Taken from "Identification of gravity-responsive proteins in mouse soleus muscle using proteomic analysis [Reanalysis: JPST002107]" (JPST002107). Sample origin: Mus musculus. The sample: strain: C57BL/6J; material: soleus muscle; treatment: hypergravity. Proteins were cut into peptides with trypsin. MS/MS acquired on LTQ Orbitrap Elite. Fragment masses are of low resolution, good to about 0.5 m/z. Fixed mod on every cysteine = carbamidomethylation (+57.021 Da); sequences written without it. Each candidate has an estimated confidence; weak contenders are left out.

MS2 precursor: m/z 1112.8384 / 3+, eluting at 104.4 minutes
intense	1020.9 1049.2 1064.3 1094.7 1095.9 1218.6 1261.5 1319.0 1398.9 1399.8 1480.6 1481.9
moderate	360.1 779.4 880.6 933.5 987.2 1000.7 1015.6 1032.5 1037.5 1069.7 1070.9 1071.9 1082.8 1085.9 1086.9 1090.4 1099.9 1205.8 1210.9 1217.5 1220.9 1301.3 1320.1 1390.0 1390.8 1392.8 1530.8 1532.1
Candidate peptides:
1. M[+15.9949]ETYCN[+0.9840]SGSTDTSSVINAVTHALTAATPYTR, probability 0.70
2. M[+15.9949]ETYCNSGSTDTSSVIN[+0.9840]AVTHALTAATPYTR, probability 0.05
Observed mass: 3335.493 Da
Explained peaks (best match): y7 (779.4); y8 (880.6); y19++ (987.2); y20++ (1037.5); y24++ (1217.5); y25++ (1261.5); y26++ (1319.0); y27++ (1398.9); y28++ (1480.6); y29++ (1530.8); y29+++ (1020.9); b3-H2O (360.1)